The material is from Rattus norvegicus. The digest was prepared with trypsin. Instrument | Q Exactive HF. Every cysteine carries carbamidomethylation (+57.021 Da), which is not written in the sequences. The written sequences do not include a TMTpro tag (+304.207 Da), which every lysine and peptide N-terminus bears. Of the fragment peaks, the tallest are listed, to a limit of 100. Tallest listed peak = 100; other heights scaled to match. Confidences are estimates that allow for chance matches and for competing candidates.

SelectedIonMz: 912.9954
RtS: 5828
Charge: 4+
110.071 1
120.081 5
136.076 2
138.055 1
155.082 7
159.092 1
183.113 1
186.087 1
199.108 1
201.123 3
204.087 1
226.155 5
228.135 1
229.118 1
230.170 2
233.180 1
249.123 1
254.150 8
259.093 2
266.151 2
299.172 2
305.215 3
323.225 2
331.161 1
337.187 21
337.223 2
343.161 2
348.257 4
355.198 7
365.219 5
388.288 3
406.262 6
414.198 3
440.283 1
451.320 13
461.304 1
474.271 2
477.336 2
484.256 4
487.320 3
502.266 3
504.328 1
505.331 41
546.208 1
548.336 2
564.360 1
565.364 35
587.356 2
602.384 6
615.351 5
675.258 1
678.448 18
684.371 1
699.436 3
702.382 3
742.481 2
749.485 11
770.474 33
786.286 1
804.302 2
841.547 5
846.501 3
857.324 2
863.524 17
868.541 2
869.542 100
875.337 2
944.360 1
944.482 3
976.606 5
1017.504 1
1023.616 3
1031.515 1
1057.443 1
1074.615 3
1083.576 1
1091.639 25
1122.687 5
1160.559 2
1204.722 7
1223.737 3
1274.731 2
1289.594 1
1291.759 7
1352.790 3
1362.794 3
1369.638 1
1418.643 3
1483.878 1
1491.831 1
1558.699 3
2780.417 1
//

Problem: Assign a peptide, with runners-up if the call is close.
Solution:
* TVPPAVPGVTFLSGGQSEEEASIN(deam)LNAINK: near certain

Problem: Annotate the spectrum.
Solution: y1 451.320; y2 565.364; y3 678.448; y4 749.485; y5 863.524; y6 976.606; y7 1091.639; y8 1204.722; y9 1291.759; y10 1362.794; y11 1491.831; y24 2780.417; b1 406.262; b2 505.331; b3 602.384; b4 699.436; b5 770.474; b6 869.542; b8 1023.616; b9 1122.687; b10 1223.737; b12 1483.878; y2-NH3 548.336; y5-NH3 846.501; y7-NH3 1074.615; y9-NH3 1274.731; y17-NH3++ 1031.515; b2-H2O 487.320; b11-H2O 1352.790; a2 477.336; a5 742.481; a6 841.547; internal-PG 155.082; internal-VT-H2O 183.113; internal-GQ 186.087; internal-VT 201.123; internal-LN 228.135; internal-IN(deam) 229.118; internal-TF 249.123; internal-VPG 254.150; internal-EE 259.093; internal-PPA 266.151; internal-LNA 299.172; internal-N(deam)LN 343.161; internal-PGVT 355.198; internal-VPPA 365.219; internal-N(deam)LNA 414.198; internal-PGVTF 502.266; internal-PGVTFL 615.351; imm F 120.081; whole tag 305.215

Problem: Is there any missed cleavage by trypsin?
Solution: No.

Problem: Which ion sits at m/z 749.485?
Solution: m/z 749.485 is assigned as y4, that is, the last 4 residues (AINK), charge 1+.

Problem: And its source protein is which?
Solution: Fructose-bisphosphate aldolase A (Aldoa, P05065), residues 260 to 289; number of other genes with the same peptide: 1.